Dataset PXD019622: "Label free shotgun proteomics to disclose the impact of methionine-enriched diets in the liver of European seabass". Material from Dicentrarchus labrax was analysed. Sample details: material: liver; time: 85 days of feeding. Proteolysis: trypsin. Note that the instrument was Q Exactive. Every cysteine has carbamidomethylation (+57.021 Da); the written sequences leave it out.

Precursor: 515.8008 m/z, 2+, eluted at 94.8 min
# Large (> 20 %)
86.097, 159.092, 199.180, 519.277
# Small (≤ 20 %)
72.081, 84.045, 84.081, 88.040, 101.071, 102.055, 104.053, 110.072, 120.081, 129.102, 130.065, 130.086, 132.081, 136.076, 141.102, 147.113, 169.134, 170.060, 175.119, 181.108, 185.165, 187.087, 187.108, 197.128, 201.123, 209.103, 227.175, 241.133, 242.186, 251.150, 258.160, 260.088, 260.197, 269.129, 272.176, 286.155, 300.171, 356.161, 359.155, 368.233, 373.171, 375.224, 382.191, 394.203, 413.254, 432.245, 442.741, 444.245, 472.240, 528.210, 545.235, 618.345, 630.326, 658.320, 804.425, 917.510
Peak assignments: 147.113 [y1] | 260.197 [y2] | 375.224 [y3] | 432.245 [y4] | 519.277 [y5] | 618.345 [y6] | 804.425 [y7] | 917.510 [y8] | 227.175 [b2] | 413.254 [b3] | 129.102 [y1-H2O] | 130.086 [y1-NH3] | 242.186 [y2-H2O] | 394.203 [y7-NH3(2+)] | 199.180 [a2] | 187.108 [internal VS] | 258.160 [internal WV-CO] | 260.088 [internal SGD] | 272.176 [internal LW-CO] | 286.155 [internal WV] | 300.171 [internal LW] | 359.155 [internal VSGD] | 373.171 [internal SGDL] | 72.081 [Imm-V] | 84.081 [Imm-K-NH3] | 86.097 [Imm-L/I] | 88.040 [Imm-D] | 159.092 [Imm-W]
First choice: LLWVSGDLK
Certainty: 99%
Modified residues: none; Formula: C49H79N11O13; Mass error: +1.1 ppm; Intensity explained: 83%; From protein: ornithine carbamoyltransferase (A0A8P4GFH9); Order not shown by the fragments: none